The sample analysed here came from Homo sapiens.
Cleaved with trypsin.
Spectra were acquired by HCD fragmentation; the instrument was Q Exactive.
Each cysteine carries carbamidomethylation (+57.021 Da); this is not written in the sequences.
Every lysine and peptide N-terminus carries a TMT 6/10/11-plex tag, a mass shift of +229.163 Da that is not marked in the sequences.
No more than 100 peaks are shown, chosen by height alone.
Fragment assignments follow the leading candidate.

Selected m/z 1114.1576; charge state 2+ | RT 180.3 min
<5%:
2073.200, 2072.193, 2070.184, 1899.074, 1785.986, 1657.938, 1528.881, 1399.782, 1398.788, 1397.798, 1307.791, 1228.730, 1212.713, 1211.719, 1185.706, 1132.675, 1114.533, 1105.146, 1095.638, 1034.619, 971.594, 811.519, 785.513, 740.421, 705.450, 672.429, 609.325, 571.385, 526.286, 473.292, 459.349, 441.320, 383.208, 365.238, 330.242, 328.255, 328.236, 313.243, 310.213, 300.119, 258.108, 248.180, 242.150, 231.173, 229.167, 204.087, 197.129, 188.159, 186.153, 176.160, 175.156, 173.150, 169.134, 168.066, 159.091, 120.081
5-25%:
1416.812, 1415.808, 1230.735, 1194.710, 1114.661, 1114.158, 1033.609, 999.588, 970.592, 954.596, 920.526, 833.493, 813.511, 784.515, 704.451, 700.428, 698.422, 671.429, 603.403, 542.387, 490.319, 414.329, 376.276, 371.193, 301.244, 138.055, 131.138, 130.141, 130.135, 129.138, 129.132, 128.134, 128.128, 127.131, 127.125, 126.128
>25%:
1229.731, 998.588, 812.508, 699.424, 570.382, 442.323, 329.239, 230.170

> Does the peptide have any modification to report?
No.

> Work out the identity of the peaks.
376.276 y1 +K; 490.319 y2 +N; 603.403 y3 +L; 704.451 y4 +T; 833.493 y5 +E; 920.526 y6 +S; 1033.609 y7 +L; 1132.675 y8 +V; 1229.731 y9 +P; 1415.808 y10 +W; 1528.881 y11 +I; 1657.938 y12 +E; 1785.986 y13 +Q; 1899.074 y14 +I; 329.239 b1 +V; 442.323 b2 +I; 570.382 b3 +Q; 699.424 b4 +E; 812.508 b5 +I; 998.588 b6 +W; 1095.638 b7 +P; 1194.710 b8 +V; 1307.791 b9 +L; 473.292 y2-NH3; 1211.719 y9-H2O; 1397.798 y10-H2O; 1398.788 y10-NH3; 301.244 a1; 414.329 a2; 542.387 a3; 671.429 a4; 784.515 a5; 970.592 a6; 1105.146 p-H2O++; 1114.158 p++; 169.134 int PV-CO; 197.129 int PV; 242.150 int IQ; 258.108 int QE; 310.213 int PVL; 371.193 int IQE; 383.208 int WPV; 526.286 int PVLSE; 159.091 imm W; 230.170 cleaved tag; 126.128 reporter; 127.125 reporter; 127.131 reporter; 128.128 reporter; 128.134 reporter; 129.132 reporter; 129.138 reporter; 130.135 reporter; 130.141 reporter; 131.138 reporter; 231.173 cleaved tag isotope; 330.242 b1 isotope; 571.385 b3 isotope; 672.429 a4 isotope; 700.428 b4 isotope; 705.450 y4 isotope; 785.513 a5 isotope; 813.511 b5 isotope; 971.594 a6 isotope; 999.588 b6 isotope; 1034.619 y7 isotope; 1114.661 p++ isotope; 1212.713 y9-H2O isotope; 1230.735 y9 isotope; 1399.782 y10-NH3 isotope; 1416.812 y10 isotope

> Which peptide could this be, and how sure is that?
VIQEIWPVLSETLNK
Match confidence: near certain